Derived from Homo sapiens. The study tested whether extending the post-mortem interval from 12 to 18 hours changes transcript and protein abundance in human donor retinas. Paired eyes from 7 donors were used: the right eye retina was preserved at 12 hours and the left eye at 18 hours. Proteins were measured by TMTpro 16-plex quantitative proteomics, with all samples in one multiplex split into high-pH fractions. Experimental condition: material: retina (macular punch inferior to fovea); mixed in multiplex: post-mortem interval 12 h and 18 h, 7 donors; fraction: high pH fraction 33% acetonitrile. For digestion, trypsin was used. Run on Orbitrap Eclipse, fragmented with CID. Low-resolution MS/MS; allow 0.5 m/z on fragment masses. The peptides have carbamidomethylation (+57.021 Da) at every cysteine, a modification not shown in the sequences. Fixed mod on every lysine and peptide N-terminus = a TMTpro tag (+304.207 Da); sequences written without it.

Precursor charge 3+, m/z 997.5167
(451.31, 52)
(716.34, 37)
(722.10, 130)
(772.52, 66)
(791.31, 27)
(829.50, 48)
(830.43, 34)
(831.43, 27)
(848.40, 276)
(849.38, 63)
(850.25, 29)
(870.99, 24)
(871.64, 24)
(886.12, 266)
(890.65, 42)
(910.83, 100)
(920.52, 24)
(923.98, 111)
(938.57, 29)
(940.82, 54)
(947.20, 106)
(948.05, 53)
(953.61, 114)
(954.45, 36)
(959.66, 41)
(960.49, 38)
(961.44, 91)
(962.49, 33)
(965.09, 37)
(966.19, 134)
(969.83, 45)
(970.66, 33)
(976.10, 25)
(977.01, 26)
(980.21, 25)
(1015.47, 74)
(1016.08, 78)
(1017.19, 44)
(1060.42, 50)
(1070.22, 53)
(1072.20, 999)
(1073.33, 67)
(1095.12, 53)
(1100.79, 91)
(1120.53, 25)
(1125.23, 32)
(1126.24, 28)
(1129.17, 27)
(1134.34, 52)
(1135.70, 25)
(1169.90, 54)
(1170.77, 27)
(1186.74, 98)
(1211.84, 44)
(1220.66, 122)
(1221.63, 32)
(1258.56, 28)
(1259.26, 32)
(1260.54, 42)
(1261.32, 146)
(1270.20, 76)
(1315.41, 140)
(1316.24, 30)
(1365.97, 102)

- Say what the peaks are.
  1072.20,b17^2+
848.40,y10
886.12,b14^2+
1315.41,b23^2+
966.19,b15^2+
722.10,b11^2+
1220.66,y13
1365.97,b24^2+
1186.74,b20^2+
961.44,y11
1100.79,b18^2+
849.38,y10 iso1
1060.42,y12
829.50,b13^2+
716.34,y8-H2O
962.49,y11 iso1
1221.63,y13 iso1
791.31,y9
1129.17,b19^2+
1135.70,b8

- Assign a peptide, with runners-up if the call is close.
  AAAYNLVQHGITNLCVIGGDGSLTGAN
Certainty: high

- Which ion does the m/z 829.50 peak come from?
  The m/z 829.50 peak is b13^2+, meaning the first 13 residues (AAAYNLVQHGITN), charge 2+.

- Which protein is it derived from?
  ATP-dependent 6-phosphofructokinase, liver type (PFKL, P17858), residues 100 to 126.

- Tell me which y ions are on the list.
  y9, y10, y11, y12 and y13.

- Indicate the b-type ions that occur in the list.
  b8, b11, b13, b14, b15, b17, b18, b19, b20, b23 and b24.